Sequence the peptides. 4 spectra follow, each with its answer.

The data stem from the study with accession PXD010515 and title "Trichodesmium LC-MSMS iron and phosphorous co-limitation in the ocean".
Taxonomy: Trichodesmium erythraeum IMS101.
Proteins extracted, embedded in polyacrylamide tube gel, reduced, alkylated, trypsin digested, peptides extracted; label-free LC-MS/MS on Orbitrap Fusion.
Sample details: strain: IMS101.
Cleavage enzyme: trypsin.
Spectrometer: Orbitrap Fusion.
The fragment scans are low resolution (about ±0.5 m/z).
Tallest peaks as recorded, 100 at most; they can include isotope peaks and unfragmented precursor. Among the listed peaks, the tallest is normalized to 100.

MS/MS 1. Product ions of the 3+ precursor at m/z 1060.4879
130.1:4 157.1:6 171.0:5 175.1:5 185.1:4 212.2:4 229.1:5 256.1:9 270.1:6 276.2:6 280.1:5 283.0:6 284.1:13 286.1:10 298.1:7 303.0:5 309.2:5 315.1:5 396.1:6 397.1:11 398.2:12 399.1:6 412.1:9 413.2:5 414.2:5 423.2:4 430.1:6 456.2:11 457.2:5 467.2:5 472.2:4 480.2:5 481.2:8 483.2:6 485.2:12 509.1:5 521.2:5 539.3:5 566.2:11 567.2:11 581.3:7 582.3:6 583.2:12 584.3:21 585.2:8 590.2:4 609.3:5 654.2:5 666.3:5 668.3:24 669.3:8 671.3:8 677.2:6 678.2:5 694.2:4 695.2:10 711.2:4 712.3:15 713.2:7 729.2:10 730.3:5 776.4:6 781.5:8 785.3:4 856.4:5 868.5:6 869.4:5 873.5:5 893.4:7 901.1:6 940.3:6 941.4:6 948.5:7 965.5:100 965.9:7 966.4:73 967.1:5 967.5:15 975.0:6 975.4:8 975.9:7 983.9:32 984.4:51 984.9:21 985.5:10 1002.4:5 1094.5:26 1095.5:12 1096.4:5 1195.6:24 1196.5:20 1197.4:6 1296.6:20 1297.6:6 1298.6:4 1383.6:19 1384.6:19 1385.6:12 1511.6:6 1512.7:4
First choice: EWNNGQPWNSPPNFQSTTEPSISTGFTR (confidence 0.99)
PTMs: none; Matched intensity: 47%
Ions assigned:
- y1, 175.1
- y2, 276.2
- y3, 423.2
- y4, 480.2
- y5, 581.3
- y6, 668.3
- y7, 781.5
- y8, 868.5
- y9, 965.5
- y9++, 483.2
- y10, 1094.5
- y11, 1195.6
- y12, 1296.6
- y13, 1383.6
- y14, 1511.6
- b3, 430.1
- b6, 729.2
- y1-H2O, 157.1
- y9-NH3, 948.5
- b2-H2O, 298.1
- b3-H2O, 412.1
- b5-H2O, 583.2
- b5-NH3, 584.3
- b6-NH3, 712.3
- y18-NH3++ or y18-H2O++, 975.4
- y18++ or b17-H2O++, 983.9
- b5-NH3 iso1, 585.2
- y6 iso1, 669.3
- b6-NH3 iso1, 713.2
- b6 iso1, 730.3
- y10 iso1, 1095.5
- y11 iso1, 1196.5
- y12 iso1, 1297.6
- y13 iso1, 1384.6
- y14 iso1, 1512.7

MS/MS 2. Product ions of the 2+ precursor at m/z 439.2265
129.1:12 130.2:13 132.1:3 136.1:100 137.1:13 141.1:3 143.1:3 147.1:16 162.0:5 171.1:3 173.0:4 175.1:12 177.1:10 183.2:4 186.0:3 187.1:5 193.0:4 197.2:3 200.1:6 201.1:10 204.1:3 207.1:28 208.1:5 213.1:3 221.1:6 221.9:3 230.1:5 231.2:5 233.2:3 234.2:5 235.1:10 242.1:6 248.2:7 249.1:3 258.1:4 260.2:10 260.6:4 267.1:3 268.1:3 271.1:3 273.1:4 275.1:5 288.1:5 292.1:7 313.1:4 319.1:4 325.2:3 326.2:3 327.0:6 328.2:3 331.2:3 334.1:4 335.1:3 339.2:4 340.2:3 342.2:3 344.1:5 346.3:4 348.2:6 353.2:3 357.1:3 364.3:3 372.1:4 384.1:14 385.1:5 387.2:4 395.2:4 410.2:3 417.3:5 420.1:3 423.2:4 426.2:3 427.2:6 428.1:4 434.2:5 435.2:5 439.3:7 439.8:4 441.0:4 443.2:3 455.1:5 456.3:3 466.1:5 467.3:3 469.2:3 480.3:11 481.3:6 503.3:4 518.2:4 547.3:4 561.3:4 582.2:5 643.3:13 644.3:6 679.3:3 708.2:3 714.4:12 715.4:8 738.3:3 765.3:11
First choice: YAYGYLK (confidence 0.99)
PTMs: none; Matched intensity: 20%
Ions assigned:
- y1, 147.1
- y2, 260.2
- y3, 423.2
- y4, 480.3
- y5, 643.3
- y6, 714.4
- b2, 235.1
- b4, 455.1
- y1-H2O, 129.1
- a2, 207.1
- y5 iso1, 644.3

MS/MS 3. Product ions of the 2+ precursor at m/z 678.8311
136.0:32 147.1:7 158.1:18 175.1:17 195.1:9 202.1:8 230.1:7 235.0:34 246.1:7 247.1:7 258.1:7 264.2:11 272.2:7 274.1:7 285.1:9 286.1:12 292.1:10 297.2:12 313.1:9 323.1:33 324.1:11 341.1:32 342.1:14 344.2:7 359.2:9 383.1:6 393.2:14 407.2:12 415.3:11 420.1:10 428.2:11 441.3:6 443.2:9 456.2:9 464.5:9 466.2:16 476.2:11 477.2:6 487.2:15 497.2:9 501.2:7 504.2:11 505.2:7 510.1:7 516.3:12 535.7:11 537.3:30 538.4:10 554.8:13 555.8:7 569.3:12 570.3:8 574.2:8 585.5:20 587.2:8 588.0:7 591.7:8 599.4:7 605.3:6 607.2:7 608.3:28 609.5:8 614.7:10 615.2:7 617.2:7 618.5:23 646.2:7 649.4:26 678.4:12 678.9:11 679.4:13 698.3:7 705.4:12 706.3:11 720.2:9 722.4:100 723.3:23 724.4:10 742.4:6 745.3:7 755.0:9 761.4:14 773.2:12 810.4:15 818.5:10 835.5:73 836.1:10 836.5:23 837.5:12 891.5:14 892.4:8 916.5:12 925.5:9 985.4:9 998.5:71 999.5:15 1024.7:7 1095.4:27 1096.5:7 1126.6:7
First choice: ETQYLNAAYQR (confidence 0.99)
PTMs: none; Matched intensity: 40%
Ions assigned:
- y1, 175.1
- y3, 466.2
- y4, 537.3
- y5, 608.3
- y6, 722.4
- y7, 835.5
- y8, 998.5
- y9, 1126.6
- b3, 359.2
- b8, 891.5
- y1-NH3, 158.1
- y2-NH3, 286.1
- y6-NH3, 705.4
- b3-H2O, 341.1
- b4-H2O, 504.2
- b5-H2O, 617.2
- imm(Y), 136.0
- y4 iso1, 538.4
- y5 iso1, 609.5
- y6 iso1, 723.3
- b8 iso1, 892.4
- y8 iso1, 999.5

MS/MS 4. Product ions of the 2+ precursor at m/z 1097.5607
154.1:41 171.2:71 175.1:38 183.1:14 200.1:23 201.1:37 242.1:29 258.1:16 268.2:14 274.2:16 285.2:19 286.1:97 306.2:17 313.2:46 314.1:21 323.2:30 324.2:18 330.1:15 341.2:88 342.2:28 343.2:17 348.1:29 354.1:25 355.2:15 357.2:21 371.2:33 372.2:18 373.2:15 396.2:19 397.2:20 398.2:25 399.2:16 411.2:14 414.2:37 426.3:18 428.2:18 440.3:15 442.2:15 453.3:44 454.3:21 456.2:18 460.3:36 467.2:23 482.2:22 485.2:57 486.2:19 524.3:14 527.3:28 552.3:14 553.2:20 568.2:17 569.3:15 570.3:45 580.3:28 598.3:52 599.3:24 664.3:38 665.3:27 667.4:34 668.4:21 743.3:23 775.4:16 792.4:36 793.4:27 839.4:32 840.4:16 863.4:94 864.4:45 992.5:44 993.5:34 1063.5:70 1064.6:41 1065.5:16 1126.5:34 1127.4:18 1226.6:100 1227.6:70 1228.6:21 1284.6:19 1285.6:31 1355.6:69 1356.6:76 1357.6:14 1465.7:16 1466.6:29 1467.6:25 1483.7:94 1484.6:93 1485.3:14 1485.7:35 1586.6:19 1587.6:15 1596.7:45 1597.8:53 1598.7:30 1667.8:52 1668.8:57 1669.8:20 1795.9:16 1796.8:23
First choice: IGDIGAAIQEYAEAQGFSVVR (confidence 0.99)
PTMs: none; Matched intensity: 53%
Ions assigned:
- y1, 175.1
- y2, 274.2
- y3, 373.2
- y4, 460.3
- y6, 664.3
- y7, 792.4
- y8, 863.4
- y9, 992.5
- y10, 1063.5
- y11, 1226.6
- y12, 1355.6
- y13, 1483.7
- y14, 1596.7
- y15, 1667.8
- y17, 1795.9
- b2, 171.2
- b3, 286.1
- b4, 399.2
- b5, 456.2
- b6, 527.3
- b7, 598.3
- b9, 839.4
- y4-H2O, 442.2
- y7-NH3, 775.4
- y13-H2O, 1465.7
- y13-NH3, 1466.6
- b3-H2O, 268.2
- b7-H2O, 580.3
- a3, 258.1
- a5, 428.2
- a7, 570.3
- b7 iso1, 599.3
- b9 iso1, 840.4
- y8 iso1, 864.4
- y9 iso1, 993.5
- y10 iso1, 1064.6
- y11 iso1, 1227.6
- y13-NH3 iso1, 1467.6
- y13 iso1, 1484.6
- y14 iso1, 1597.8
- y15 iso1, 1668.8